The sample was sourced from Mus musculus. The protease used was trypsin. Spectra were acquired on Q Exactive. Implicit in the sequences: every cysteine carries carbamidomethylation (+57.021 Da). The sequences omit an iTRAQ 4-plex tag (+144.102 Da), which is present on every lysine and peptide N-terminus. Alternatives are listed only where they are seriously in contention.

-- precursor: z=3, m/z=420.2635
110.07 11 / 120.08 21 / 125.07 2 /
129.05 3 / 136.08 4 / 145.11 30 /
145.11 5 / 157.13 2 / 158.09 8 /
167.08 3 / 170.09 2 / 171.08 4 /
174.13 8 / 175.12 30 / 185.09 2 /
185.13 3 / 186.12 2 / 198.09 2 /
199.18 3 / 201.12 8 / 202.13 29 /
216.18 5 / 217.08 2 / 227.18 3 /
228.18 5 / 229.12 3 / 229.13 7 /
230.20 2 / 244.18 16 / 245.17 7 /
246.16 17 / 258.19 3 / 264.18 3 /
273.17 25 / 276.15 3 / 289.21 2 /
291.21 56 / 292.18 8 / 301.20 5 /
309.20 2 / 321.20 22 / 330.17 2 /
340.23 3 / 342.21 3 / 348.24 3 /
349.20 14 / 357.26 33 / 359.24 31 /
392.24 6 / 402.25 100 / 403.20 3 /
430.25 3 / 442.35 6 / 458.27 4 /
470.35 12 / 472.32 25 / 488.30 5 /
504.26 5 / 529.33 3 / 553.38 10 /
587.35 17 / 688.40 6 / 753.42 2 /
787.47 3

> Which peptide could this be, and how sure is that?
VLITTDLLAR (confidence 0.90)

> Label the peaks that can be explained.
145.11 -> intact tag, 158.09 -> y1-NH3, 175.12 -> y1, 216.18 -> a1, 229.13 -> y2-NH3, 244.18 -> b1, 246.16 -> y2, 330.17 -> internal TDL, 342.21 -> y3-NH3, 357.26 -> b2, 359.24 -> y3, 442.35 -> a3, 470.35 -> b3, 472.32 -> y4, 553.38 -> b4-H2O, 587.35 -> y5, 688.40 -> y6, 787.47 -> b6

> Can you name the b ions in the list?
b1, b2, b3 and b6.

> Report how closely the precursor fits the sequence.
m/z calculated: 420.2666. Resulting error: -7.3 ppm.